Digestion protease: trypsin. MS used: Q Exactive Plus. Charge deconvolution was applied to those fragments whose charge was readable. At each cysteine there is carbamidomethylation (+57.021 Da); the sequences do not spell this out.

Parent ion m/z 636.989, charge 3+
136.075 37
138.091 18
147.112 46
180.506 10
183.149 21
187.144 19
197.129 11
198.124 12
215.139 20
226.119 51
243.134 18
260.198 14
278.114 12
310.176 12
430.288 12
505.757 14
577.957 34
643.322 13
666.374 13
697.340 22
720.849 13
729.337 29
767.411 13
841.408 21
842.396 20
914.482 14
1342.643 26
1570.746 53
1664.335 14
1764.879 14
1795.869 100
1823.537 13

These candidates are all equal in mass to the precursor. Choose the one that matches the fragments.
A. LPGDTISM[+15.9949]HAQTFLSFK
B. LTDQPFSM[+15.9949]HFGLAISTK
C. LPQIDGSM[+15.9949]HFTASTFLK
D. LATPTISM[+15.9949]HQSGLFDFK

C, i.e. LPQIDGSM[+15.9949]HFTASTFLK.

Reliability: almost certain, 99%
Annotation: y16 1795.869 | y14 1570.746 | int. PQ 226.119 | y1 147.112 | y13++ 729.337 | y12 1342.643 | y13-CH4SO++ 697.340 | a2 183.149 | y15-NH3++ 841.408 | y2 260.198 | y8 914.482 | y11++ 643.322 | y6 666.374 | int. PQ-CO 198.124